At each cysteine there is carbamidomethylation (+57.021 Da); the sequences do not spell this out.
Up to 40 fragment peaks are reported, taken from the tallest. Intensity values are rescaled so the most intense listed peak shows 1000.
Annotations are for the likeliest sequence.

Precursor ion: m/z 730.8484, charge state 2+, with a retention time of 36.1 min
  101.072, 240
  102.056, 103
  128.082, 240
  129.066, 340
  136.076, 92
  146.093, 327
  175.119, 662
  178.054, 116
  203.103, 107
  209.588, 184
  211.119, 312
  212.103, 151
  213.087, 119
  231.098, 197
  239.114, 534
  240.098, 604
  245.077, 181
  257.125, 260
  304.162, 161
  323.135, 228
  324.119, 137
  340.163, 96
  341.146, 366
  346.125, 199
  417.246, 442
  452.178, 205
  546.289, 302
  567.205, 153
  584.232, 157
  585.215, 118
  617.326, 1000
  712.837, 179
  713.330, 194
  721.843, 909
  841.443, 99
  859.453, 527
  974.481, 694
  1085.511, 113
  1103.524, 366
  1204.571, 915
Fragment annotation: 175.12 y1; 304.16 y2; 417.25 y3; 546.29 y4; 617.33 y5; 859.45 y7; 974.48 y8; 1103.52 y9; 1204.57 y10; 257.13 b2; 841.44 y7-H2O; 1085.51 y9-H2O; 239.11 b2-H2O; 240.10 b2-NH3; 340.16 b3-H2O; 341.15 b3-NH3; 584.23 b5-H2O; 585.22 b5-NH3; 101.07 a1; 721.84 precursor-H2O(2+); 203.10 internal-TE-CO; 213.09 internal-TE-H2O; 231.10 internal-TE; 245.08 internal-ED; 346.13 internal-TED; 102.06 imm(E)
Possible identities:
1) QQTEDEIAELER | very high
Elemental formula: C59H97N17O26 | Precursor error: +2.2 ppm | Matched intensity: 77% | Cleavages seen: 9 of 11 | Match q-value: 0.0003 | Precursor neutral mass: 1459.682 Da | Order not fixed by the main ion series: E6-I7

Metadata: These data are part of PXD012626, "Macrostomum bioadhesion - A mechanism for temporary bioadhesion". The sample was obtained from Macrostomum lignano. Sample conditions: strain: DV1; material: tail tissue; extract: deglycosylated. Enzyme: trypsin. Spectra were recorded on Q Exactive using HCD fragmentation.